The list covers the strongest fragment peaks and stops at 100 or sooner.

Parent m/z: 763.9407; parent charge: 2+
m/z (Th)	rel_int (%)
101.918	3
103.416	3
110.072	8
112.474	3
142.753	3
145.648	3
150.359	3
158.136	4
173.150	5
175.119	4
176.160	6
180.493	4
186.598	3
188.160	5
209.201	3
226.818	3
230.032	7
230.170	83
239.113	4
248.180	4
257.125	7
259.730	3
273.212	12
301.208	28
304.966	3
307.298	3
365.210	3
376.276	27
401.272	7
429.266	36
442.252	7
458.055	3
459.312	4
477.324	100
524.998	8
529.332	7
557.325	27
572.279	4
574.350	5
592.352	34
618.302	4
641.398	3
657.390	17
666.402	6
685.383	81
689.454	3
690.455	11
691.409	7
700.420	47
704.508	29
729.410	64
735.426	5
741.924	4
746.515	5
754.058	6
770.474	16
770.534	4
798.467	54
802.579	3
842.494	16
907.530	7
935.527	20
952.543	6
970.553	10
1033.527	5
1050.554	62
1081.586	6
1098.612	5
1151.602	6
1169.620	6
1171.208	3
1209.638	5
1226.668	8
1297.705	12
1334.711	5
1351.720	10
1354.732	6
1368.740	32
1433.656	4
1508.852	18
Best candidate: [TMT6plex]-AQQQIHDTK[TMT6plex]
Estimated probability: 0.99
Competing matches: n/a
PTMs: a TMT 6/10/11-plex tag on the N-terminus and a TMT 6/10/11-plex tag on K9 | Formula: C60[13C]8H113N17[15N]2O20 | Calculated monoisotopic mass: 1525.8618 Da | Precursor mass error: +3.3 ppm | Matched intensity: 70% | Backbone bonds with an ion: 8 of 8 | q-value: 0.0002 | Protein match: GTPase HflX (hflX, A0A811I7K9) | Species: Staphylococcus aureus | Precursor neutral mass: 1525.867 Da | Stretches of unproven order: none
Annotated peaks:
imm H 110.072
cleaved tag 230.170
int(QQ) 257.125
a1 273.212
b1 301.208
y4^2+ 365.210
y1 376.276
a2 401.272
b2 429.266
y2-H2O 459.312
y2 477.324
a3 529.332
b3 557.325
y3 592.352
a4 657.390
b4 685.383
y4 729.410
a5 770.474
b5 798.467
y5 842.494
a6 907.530
b6 935.527
y6-H2O 952.543
y6 970.553
b7-NH3 1033.527
b7 1050.554
y7-NH3 1081.586
y7 1098.612
b8 1151.602
y8-NH3 1209.638
y8 1226.668

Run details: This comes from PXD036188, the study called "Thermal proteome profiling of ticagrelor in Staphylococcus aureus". In terms of species, the sample is from Staphylococcus aureus. Sample details: tmt mix: ticagrelor doses and temperatures (2D thermal proteome profiling). Peptides were generated by digestion with trypsin. Acquired on Q Exactive.